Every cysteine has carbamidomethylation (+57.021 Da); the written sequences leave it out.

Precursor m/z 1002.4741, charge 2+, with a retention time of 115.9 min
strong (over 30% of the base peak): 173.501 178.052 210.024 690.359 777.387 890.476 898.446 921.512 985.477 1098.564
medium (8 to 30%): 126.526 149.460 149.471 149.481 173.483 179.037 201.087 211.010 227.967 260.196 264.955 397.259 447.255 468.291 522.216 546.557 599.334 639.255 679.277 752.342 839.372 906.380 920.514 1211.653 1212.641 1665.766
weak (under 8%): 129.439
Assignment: AEEGYENLLSPSDMAHIK, 99%
PTMs: none; Intensity explained: 36%; Backbone bonds with an ion: 9 of 17; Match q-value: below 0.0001; Protein match: Alpha-2-macroglobulin receptor-associated protein (Lrpap1, P55302); Protein positions: 199-216; Species: Mus musculus; Order not shown by the fragments: A1-E2, E3-N7, P11-D13, I17-K18
Marked peaks: 201.09 = b2, 260.20 = y2, 397.26 = y3, 468.29 = y4, 599.33 = y5, 639.26 = internal-PSDMAH, 898.45 = y8, 906.38 = b8, 985.48 = y9, 1098.56 = y10, 1211.65 = y11

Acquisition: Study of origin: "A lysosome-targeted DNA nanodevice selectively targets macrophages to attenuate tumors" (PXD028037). The biological source of the sample is Mus musculus. Protease: trypsin. How were the spectra acquired? On Orbitrap Fusion Lumos, using HCD.